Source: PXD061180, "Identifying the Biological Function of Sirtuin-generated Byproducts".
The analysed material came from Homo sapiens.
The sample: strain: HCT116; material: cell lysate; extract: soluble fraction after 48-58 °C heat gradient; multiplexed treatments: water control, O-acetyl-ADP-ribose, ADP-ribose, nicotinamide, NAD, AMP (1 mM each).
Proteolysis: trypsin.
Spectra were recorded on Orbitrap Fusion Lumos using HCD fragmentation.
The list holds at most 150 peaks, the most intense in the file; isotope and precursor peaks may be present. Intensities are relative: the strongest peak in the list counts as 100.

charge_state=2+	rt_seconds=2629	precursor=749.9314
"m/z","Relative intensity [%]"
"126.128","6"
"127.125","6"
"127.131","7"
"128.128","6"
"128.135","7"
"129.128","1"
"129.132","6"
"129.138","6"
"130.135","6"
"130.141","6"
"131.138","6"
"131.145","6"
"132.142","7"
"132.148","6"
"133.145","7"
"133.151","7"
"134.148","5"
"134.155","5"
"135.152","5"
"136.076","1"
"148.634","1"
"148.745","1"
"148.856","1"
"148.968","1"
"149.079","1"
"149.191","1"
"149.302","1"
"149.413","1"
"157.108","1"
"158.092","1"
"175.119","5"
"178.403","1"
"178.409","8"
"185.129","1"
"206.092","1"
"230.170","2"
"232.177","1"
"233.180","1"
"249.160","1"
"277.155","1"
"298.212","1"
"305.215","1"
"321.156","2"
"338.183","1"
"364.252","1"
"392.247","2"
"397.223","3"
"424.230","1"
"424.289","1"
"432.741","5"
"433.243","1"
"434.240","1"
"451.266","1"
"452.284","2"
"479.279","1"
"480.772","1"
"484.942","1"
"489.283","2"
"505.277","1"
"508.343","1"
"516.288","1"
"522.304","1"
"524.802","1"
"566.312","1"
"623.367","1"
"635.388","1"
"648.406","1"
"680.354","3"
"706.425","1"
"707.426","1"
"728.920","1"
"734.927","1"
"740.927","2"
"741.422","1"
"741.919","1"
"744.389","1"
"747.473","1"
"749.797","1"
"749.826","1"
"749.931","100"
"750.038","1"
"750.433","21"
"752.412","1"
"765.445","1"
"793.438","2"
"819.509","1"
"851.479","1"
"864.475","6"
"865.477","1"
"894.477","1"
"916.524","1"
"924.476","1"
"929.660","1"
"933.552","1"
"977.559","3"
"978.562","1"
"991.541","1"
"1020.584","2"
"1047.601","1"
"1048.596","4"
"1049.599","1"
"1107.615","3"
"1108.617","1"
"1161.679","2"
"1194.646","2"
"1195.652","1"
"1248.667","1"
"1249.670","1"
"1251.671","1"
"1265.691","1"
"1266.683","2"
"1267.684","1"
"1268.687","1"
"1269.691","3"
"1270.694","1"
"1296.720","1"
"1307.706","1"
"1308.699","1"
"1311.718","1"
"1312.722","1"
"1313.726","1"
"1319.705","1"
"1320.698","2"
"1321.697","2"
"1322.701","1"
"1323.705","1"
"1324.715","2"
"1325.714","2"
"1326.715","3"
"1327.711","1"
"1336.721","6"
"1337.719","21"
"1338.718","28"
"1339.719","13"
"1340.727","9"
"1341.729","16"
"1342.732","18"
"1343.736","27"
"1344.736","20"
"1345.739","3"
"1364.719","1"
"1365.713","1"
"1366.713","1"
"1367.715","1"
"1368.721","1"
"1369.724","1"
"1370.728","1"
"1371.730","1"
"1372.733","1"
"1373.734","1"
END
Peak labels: 175.12 (y(1) +R), 338.18 (y(2) +Y), 451.27 (y(3) +L), 522.30 (y(4) +A), 635.39 (y(5) +L), 706.43 (y(6) +A), 819.51 (y(7) +L), 933.55 (y(8) +N), 1020.58 (y(9) +S), 1107.62 (y(10) +S), 392.25 (b(1) +[TMTpro]-S), 479.28 (b(2) +S), 566.31 (b(3) +S), 680.35 (b(4) +N), 793.44 (b(5) +L), 864.48 (b(6) +A), 977.56 (b(7) +L), 1048.60 (b(8) +A), 1161.68 (b(9) +L), 157.11 (y(1)-H2O), 158.09 (y(1)-NH3), 321.16 (y(2)-NH3), 434.24 (y(3)-NH3), 505.28 (y(4)-NH3), 916.52 (y(8)-NH3), 1307.71 (b(10)-NH3), 364.25 (a(1)), 765.45 (a(5)), 740.93 (precursor-H2O 2+), 749.93 (precursor 2+), 298.21 (int. LAL), 136.08 (immonium Y), 305.22 (whole tag), 126.13 (reporter), 127.13 (reporter), 127.13 (reporter), 128.13 (reporter), 128.14 (reporter), 129.13 (reporter), 129.13 (reporter), 129.14 (reporter), 130.14 (reporter), 130.14 (reporter), 131.14 (reporter), 131.15 (reporter), 132.14 (reporter), 132.15 (reporter), 133.15 (reporter), 133.15 (reporter), 134.15 (reporter), 134.16 (reporter), 135.15 (reporter), 707.43 (y(6) M+1), 741.42 (precursor-H2O 2+ M+1), 741.92 (precursor-H2O 2+ M+2), 750.43 (precursor 2+ M+1), 865.48 (b(6) M+1), 978.56 (b(7) M+1), 1049.60 (b(8) M+1), 1108.62 (y(10) M+1), 1308.70 (b(10)-NH3 M+1)
Match: [TMTpro]-SSSNLALALYR 0.99
Modified residues: a TMTpro tag on the N-terminus; Theoretical neutral mass: 1497.8476 Da; Precursor mass error: +0.4 ppm; Intensity explained: 54%; Bond coverage: 10 of 10; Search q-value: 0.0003; Source protein: Carboxypeptidase D (CPD, O75976); Protein positions: 922-932; Order not fixed by the main ion series: none